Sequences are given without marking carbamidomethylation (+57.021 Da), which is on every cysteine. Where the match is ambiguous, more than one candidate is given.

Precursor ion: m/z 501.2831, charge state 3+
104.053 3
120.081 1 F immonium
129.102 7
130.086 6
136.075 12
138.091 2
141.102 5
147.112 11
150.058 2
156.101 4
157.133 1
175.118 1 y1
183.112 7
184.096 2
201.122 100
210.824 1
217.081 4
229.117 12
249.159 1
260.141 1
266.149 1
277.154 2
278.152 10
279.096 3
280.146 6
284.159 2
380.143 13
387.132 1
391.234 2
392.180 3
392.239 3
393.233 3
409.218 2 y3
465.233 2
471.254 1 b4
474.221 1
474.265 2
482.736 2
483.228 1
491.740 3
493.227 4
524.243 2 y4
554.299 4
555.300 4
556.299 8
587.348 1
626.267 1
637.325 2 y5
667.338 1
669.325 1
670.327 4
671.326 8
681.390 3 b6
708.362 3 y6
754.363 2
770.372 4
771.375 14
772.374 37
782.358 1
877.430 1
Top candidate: KNDLPLIAIDSFR
Posterior probability: 85%
Not ruled out: something unlisted - 15%
PTMs: none
Monoisotopic mass: 1500.8300 Da
Mass error: -1.7 ppm
Cleavages seen: 7 of 12
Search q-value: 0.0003
Protein match: Endoplasmic reticulum resident protein 44-like (LOC116306711, A0A6P8IZQ9)
Cleavage: one end was not made by the enzyme
Stretches of unproven order: K1-L4, P5-L6, S11-F12

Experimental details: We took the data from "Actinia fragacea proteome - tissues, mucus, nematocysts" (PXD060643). In terms of species, the sample is from Actinia fragacea. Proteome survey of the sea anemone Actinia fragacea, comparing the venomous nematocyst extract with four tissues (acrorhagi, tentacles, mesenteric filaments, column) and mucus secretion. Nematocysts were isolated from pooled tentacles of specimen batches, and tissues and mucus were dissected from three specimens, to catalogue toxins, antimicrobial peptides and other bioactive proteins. Experimental condition: extract: SDT buffer protein extract, trypsin digest. The peptides come from proteins digested with trypsin. Fragmentation was carried out by HCD, with Q Exactive HF as the instrument.